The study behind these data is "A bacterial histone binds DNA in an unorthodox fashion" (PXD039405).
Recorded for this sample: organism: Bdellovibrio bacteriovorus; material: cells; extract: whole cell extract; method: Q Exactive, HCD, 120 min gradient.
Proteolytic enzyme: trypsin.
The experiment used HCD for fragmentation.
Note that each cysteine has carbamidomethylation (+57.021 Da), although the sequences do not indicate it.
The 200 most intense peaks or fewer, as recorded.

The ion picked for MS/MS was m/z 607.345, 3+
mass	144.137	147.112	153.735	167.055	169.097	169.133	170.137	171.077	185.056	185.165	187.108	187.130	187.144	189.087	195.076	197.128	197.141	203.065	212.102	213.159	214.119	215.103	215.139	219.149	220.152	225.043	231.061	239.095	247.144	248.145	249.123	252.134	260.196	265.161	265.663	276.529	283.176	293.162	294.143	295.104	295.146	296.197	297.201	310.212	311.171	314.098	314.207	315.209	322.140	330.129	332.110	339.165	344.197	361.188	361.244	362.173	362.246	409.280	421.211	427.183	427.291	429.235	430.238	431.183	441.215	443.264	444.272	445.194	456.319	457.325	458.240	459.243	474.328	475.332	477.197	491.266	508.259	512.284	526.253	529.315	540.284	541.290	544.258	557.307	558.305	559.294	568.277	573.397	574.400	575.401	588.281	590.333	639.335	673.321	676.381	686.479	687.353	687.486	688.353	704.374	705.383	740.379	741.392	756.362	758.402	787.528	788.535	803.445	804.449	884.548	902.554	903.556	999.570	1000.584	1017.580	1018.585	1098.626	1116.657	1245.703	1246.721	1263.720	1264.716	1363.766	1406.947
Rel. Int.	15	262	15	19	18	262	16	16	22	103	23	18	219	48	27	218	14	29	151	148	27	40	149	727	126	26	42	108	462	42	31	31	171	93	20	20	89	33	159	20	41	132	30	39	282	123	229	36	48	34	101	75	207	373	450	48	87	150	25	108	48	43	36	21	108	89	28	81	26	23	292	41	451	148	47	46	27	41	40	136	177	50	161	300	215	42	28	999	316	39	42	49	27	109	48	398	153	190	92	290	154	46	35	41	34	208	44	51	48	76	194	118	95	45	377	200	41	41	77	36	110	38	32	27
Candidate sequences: {"FVNPVFVDDTIVITIK": "99%"}
Modifications: none; Formula: C87H138N18O24; Share of listed intensity explained: 83%; Species: Bdellovibrio bacteriovorus; Observed mass: 1819.013 Da
Peak assignments:
* 147.112 = y1
* 260.196 = y2
* 361.244 = y3
* 474.328 = y4
* 573.397 = y5
* 686.479 = y6
* 787.528 = y7
* 902.554 = y8
* 1017.580 = y9
* 1116.657 = y10
* 1263.720 = y11
* 247.144 = b2
* 361.188 = b3
* 458.240 = b4
* 557.307 = b5
* 704.374 = b6
* 803.445 = b7
* 456.319 = y4-H2O
* 884.548 = y8-H2O
* 443.264 = y8-NH3^2+
* 999.570 = y9-H2O
* 1245.703 = y11-H2O
* 441.215 = b4-NH3
* 540.284 = b5-NH3
* 687.353 = b6-NH3
* 219.149 = a2
* 529.315 = a5
* 676.381 = a6
* 169.133 = internal-PV-CO
* 185.165 = internal-IV-CO
* 187.108 = internal-VD-CO
* 187.144 = internal-TI-CO
* 197.128 = internal-PV
* 203.065 = internal-DD-CO
* 212.102 = internal-NP
* 213.159 = internal-IV
* 214.119 = internal-VN
* 215.103 = internal-VD
* 215.139 = internal-TI
* 231.061 = internal-DD
* 296.197 = internal-TIV-H2O
* 311.171 = internal-VNP
* 314.098 = internal-DDT-H2O
* 314.207 = internal-TIV
* 330.129 = internal-VDD
* 332.110 = internal-DDT
* 344.197 = internal-PVF
* 362.173 = internal-FVD
* 427.291 = internal-TIVI
* 429.235 = internal-DTIV
* 445.194 = internal-DDTI
* 477.197 = internal-FVDD
* 673.321 = internal-PVFVDD
* 170.137 = internal-PV-CO iso1
* 220.152 = a2 iso1
* 248.145 = b2 iso1
* 297.201 = internal-TIV-H2O iso1
* 315.209 = internal-TIV iso1
* 362.246 = y3 iso1
* 459.243 = b4 iso1
* 475.332 = y4 iso1
* 541.290 = b5-NH3 iso1
* 574.400 = y5 iso1
* 575.401 = y5 iso2
* 687.486 = y6 iso1
* 688.353 = b6-NH3 iso1
* 705.383 = b6 iso1
* 788.535 = y7 iso1
* 804.449 = b7 iso1
* 903.556 = y8 iso1
* 1018.585 = y9 iso1
* 1264.716 = y11 iso1